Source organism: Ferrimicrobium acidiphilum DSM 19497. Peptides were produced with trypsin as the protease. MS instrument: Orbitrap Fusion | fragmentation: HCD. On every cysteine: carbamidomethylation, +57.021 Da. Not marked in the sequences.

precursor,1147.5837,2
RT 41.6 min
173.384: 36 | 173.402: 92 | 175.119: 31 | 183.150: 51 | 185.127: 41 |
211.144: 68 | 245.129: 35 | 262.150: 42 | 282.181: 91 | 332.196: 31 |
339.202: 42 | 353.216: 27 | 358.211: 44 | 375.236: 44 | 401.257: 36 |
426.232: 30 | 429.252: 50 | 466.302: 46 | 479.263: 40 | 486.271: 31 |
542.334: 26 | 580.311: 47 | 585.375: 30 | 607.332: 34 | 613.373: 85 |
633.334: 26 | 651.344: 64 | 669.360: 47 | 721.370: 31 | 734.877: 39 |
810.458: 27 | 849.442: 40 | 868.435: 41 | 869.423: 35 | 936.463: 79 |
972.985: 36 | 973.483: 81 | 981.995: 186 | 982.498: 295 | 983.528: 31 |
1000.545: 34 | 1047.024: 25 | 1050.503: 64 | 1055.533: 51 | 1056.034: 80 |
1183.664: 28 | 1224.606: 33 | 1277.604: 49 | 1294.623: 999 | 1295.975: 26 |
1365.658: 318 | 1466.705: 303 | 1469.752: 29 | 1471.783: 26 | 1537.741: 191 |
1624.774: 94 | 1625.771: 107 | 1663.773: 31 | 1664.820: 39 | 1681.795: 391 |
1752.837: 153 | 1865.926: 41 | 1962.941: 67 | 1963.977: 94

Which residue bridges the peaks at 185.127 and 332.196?
The two peaks differ by 147.069; this matches phenylalanine (F), residue mass 147.068.

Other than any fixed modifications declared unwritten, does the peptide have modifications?
No modifications to list.

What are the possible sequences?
{"ALFPLAGSATAPFNSQNTMLSR": 0.99}

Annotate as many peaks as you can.
y1 at 175.119, int PL-CO at 183.150, b2 at 185.127, int PL at 211.144, y2-NH3 at 245.129, y2 at 262.150, int PLA at 282.181, b3 at 332.196, int PLAG at 339.202, y3-NH3 at 358.211, y3 at 375.236, a4 at 401.257, int PLAGS at 426.232, b4 at 429.252, b5 at 542.334, a6 at 585.375, y5 at 607.332, b6 at 613.373, y6 at 721.370, b9-H2O at 810.458, y8 at 936.463, y19-H2O^2+ at 972.985, y19-NH3^2+ at 973.483, y19^2+ at 981.995, y19^2+ M+1 at 982.498, b11 at 1000.545, y20-NH3^2+ at 1047.024, y9 at 1050.503, y20^2+ at 1055.533, y20^2+ M+1 at 1056.034, y11-NH3 at 1277.604, y11 at 1294.623, y12 at 1365.658, y13 at 1466.705, y14 at 1537.741, y15 at 1624.774, y15 M+1 at 1625.771, y16-H2O at 1663.773, y16 at 1681.795, y17 at 1752.837, y18 at 1865.926

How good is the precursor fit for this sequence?
By calculation the m/z is 1147.5835, which means an error of +0.2 ppm.

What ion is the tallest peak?
m/z 1294.623 is due to y11, that is, the last 11 residues (PFNSQNTMLSR), charge 1+.